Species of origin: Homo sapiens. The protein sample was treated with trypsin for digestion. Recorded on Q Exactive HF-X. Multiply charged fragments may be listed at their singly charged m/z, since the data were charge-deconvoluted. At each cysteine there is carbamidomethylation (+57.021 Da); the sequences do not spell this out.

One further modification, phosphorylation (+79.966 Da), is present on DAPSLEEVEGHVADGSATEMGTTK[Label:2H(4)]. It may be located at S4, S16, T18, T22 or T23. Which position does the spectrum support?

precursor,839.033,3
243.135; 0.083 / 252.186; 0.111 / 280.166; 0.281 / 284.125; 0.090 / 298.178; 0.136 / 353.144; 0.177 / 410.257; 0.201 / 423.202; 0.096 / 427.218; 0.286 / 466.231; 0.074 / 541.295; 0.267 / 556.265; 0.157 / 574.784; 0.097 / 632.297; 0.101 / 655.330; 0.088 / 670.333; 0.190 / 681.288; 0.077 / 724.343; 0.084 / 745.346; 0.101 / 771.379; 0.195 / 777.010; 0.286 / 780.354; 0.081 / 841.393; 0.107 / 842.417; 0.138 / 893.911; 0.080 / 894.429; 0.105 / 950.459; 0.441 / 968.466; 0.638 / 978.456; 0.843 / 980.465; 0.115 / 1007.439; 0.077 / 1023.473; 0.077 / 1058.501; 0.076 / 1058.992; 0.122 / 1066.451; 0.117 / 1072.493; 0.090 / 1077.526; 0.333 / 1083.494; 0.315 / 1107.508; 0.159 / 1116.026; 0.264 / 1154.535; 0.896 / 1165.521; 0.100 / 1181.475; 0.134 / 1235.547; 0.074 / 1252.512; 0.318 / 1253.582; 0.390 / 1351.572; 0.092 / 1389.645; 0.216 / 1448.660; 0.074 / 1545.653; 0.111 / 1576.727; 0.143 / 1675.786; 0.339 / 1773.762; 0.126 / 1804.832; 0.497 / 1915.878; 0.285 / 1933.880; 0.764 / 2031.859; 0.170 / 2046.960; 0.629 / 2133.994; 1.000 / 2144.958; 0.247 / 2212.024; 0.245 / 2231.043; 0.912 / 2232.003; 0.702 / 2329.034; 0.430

Ion evidence (y7 at 771.379 and y8 at 842.417) fits S16, not T18. S16 fits y4 at 410.257, y5 at 541.295 and y7 at 771.379; the alternative, T22, fails to. Fits S16, not T23: y4 at 410.257, y5 at 541.295 and y7 at 771.379. S16 carries the modification: DAPSLEEVEGHVADGS[Phospho]ATEMGTTK[Label:2H(4)].

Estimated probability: 99%
Fragment assignments: int LE (243.135); y2 (252.186); int PSL-H2O (280.166); b3 (284.125); int PSL (298.178); b4-H2O (353.144); y4 (410.257); int VEGH (423.202); int PSLE (427.218); b5-H2O (466.231); y5 (541.295); int PSLEE (556.265); b12 2+ (632.297); int PSLEEV (655.330); y6 (670.333); y15-H3PO4 2+ (724.343); y7 (771.379); y22 3+ (777.010); b8 (841.393); y8 (842.417); y10-H3PO4 (968.466); y19-H2O 2+ (1007.439); y10 (1066.451); y11-H3PO4 (1083.494); y22-H3PO4 2+ (1116.026); y12-H3PO4 (1154.535); y11 (1181.475); y12 (1252.512); y13-H3PO4 (1253.582); y13 (1351.572); y15 (1545.653); y16-H3PO4 (1576.727); y17-H3PO4 (1675.786); y17 (1773.762); y18-H3PO4 (1804.832); y19-H3PO4 (1933.880); y19 (2031.859); y20-H3PO4 (2046.960); y21-H3PO4 (2133.994); y20 (2144.958); y22-H3PO4 (2231.043); y21 (2232.003); y22 (2329.034)